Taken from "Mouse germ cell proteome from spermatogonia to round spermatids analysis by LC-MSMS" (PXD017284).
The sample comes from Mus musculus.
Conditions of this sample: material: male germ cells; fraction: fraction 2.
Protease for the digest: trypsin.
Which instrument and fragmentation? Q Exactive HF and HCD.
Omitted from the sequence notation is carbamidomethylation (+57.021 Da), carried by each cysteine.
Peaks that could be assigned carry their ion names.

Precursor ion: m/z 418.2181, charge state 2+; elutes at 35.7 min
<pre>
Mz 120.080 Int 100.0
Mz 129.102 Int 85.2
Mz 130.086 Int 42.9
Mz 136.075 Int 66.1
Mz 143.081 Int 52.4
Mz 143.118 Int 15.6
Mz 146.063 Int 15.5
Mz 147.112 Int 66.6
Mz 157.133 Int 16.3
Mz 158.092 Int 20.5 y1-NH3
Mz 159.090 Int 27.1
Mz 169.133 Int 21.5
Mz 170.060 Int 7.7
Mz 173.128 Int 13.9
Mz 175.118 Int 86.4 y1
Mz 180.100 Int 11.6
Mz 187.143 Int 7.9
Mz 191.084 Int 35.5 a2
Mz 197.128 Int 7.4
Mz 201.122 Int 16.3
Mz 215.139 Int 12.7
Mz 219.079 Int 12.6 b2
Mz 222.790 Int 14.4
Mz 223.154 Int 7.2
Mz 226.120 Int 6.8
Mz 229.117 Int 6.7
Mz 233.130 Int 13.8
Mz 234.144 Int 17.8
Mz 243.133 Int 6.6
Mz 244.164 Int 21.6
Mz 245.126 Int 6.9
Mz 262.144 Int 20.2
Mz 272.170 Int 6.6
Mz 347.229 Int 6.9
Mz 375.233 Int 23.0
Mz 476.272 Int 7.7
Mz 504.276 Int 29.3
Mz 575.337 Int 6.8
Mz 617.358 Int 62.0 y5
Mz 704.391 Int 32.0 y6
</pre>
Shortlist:
#1 MSSLLER, probability 30%
#2 MSEILSR, probability 25%
More than one peptide fits the precursor and some of the fragments.